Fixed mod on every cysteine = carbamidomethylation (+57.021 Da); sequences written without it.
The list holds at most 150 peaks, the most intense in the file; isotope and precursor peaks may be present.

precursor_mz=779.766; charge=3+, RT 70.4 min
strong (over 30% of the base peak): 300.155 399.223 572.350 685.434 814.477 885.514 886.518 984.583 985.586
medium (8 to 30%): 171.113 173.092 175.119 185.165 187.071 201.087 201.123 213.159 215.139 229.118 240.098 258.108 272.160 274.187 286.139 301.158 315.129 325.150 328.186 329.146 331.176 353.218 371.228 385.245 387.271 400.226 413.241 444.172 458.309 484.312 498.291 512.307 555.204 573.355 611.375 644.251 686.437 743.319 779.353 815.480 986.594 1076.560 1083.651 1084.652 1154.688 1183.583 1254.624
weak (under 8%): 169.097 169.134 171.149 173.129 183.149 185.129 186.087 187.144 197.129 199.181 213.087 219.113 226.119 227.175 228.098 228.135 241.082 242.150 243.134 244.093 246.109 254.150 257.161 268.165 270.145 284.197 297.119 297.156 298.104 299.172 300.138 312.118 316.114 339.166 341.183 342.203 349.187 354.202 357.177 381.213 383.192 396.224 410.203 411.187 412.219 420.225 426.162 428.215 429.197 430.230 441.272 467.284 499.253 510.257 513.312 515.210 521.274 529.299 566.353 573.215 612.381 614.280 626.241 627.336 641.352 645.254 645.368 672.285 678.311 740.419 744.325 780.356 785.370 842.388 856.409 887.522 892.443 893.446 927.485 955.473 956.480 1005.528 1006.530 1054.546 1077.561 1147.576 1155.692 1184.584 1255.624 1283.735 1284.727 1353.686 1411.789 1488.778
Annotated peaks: int. AV at 171.11; int. EA-CO at 173.09; y(1)+ at 175.12; int. AL at 185.13; int. LV-CO at 185.17; int. NA at 186.09; b(2)+ at 187.07; int. EA at 201.09; int. DL-CO at 201.12; int. LV at 213.16; int. EI-CO at 215.14; int. IN at 228.14; int. DL at 229.12; int. EQ-H2O at 240.10; int. EI at 243.13; y(2)-NH3+ at 257.16; int. EQ at 258.11; a(3)+ at 272.16; y(2)+ at 274.19; int. ALV at 284.20; int. VEG at 286.14; int. GEQ-H2O at 297.12; int. EGE-H2O at 298.10; int. INA at 299.17; b(3)+ at 300.16; b(3)+ isotope at 301.16; int. GEQ at 315.13; int. EGE at 316.11; int. DLV at 328.19; int. QEA at 329.15; int. EIN-H2O at 339.17; int. LVE at 342.20; int. EIN at 357.18; a(4)+ at 371.23; b(4)-H2O+ at 381.21; y(3)+ at 387.27; b(4)+ at 399.22; b(4)+ isotope at 400.23; int. VAEI at 413.24; int. QEAV at 428.22; int. DLVL at 441.27; int. EGEQ at 444.17; y(4)+ at 458.31; a(5)+ at 484.31; b(5)+ at 512.31; b(5)+ isotope at 513.31; y(5)+ at 572.35; y(5)+ isotope at 573.36; b(6)+ at 611.38; b(6)+ isotope at 612.38; y(6)+ at 685.43; y(6)+ isotope at 686.44; b(7)+ at 740.42; y(7)+ at 814.48; y(7)+ isotope at 815.48; y(8)+ at 885.51; y(8)+ isotope at 886.52; y(8)+ 2nd isotope at 887.52; y(9)+ at 984.58; y(9)+ isotope at 985.59; y(9)+ 2nd isotope at 986.59; b(10)+ at 1054.55; y(10)+ at 1083.65; y(10)+ isotope at 1084.65; y(11)+ at 1154.69; y(11)+ isotope at 1155.69; b(11)+ at 1183.58; b(11)+ isotope at 1184.58; b(12)+ at 1254.62; b(12)+ isotope at 1255.62; y(12)+ at 1283.74; y(12)+ isotope at 1284.73; b(13)+ at 1353.69; y(13)+ at 1411.79
ID: ADLVLVEGEQEAVVAEINALVR
Conf.: 99%
Formula: C102H173N27O35 | Monoisotopic mass: 2336.2587 Da | Matched intensity: 75% | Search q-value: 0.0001 | Protein: Threonylcarbamoyl-AMP synthase (ywlC, C7G5G6) | Residues: 243-264

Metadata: Biological source: Roseburia intestinalis L1-82. Experimental condition: strain: L1-82; genome: PRJNA30005; medium: YCFA with 0.5% glucose; time: mid-exponential phase. enzyme=trypsin. Precursors were fragmented using HCD; instrument: Q Exactive.